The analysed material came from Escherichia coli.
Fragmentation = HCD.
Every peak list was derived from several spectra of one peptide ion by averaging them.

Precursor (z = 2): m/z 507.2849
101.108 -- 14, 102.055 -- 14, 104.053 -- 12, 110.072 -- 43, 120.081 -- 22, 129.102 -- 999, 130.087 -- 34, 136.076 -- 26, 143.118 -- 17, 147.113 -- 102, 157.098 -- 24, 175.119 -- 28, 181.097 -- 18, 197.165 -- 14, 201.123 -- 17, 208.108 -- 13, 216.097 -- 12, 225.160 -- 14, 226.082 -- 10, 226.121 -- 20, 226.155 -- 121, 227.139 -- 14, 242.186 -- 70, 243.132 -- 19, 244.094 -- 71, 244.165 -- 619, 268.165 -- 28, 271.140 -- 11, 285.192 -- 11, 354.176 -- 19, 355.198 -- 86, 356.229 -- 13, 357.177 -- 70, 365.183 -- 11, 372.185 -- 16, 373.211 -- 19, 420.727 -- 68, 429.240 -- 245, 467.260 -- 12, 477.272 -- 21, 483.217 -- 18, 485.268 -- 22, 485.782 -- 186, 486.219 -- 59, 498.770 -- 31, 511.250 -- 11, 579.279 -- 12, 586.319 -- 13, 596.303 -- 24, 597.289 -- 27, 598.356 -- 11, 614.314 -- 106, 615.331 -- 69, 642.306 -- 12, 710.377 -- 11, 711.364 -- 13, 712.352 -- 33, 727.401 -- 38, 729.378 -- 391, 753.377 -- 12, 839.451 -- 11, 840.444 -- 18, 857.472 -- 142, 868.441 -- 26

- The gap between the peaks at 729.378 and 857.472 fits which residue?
  Between the peaks lies a gap of 128.094, matching lysine (K), for which the residue mass is 128.095.

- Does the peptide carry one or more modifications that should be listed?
  Yes, record carbamylation on the N-terminus.

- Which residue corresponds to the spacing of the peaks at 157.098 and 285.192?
  Measured gap 128.094 versus residue mass 128.095: a match to lysine (K).

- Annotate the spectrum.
  y1 at 147.113 | y2 at 244.165 | y3 at 373.211 | y5 at 615.331 | y6 at 729.378 | y7 at 857.472 | y7²⁺ at 429.240 | b1 at 157.098 | b2 at 285.192 | y1-NH3 at 130.087 | y2-H2O at 226.155 | y2-NH3 at 227.139 | y3-H2O at 355.198 | y6-H2O at 711.364 | y6-NH3 at 712.352 | y7-NH3 at 840.444 | y7-NH3²⁺ at 420.727 | b2-NH3 at 268.165 | b4-NH3 at 511.250 | b6-NH3 at 753.377 | a1 at 129.102 | p-NH3²⁺ at 498.770 | int NE-CO at 216.097 | int NE-H2O at 226.082 | int EL at 243.132 | int NE at 244.094 | int KNE-H2O at 354.176 | int NEL at 357.177 | int KNE at 372.185 | int KNEL at 485.268 | int NELE at 486.219 | imm(K) at 101.108 | imm(E) at 102.055

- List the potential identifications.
  [Carbamyl]-IKNELEPK
Reliability: 0.99